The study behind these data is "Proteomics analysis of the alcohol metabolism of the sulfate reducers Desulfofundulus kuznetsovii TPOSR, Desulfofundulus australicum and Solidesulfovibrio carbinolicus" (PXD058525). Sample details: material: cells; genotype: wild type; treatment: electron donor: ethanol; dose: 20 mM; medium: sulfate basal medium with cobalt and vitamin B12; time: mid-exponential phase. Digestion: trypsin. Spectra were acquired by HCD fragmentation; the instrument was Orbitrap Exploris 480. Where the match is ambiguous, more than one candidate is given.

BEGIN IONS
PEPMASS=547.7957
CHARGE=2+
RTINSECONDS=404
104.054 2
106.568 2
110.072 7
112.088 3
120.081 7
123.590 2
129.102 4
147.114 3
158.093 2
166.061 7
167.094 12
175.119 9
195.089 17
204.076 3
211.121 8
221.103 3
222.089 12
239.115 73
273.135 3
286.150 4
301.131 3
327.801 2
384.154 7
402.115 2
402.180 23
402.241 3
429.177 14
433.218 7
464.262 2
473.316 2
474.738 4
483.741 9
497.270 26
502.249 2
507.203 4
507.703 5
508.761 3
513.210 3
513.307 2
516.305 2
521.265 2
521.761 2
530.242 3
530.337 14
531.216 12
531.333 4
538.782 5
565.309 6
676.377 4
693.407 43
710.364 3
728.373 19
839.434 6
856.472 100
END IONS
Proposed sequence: THYYGGIRK
ID confidence: 0.99
Modifications: none | Molecular formula: C50H75N15O13 | Mass error: +9.1 ppm | Bond coverage: 4 of 8 | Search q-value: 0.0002 | From protein: M18 family aminopeptidase (C3Y92_06885, A0A4P6HJE5) | Neutral mass: 1093.577 Da | Residues whose order the peaks leave open: Y4-R8
Peak assignments: y1 = 147.114, y6 = 693.407, y7 = 856.472, y8^2 = 497.270, b2 = 239.115, b3 = 402.180, b8^2 = 474.738, y1-H2O = 129.102, y6-NH3 = 676.377, b2-H2O = 221.103, a2 = 211.121, internal HY-CO = 273.135, internal HY = 301.131, imm(H) = 110.072, imm(R-NH3) = 112.088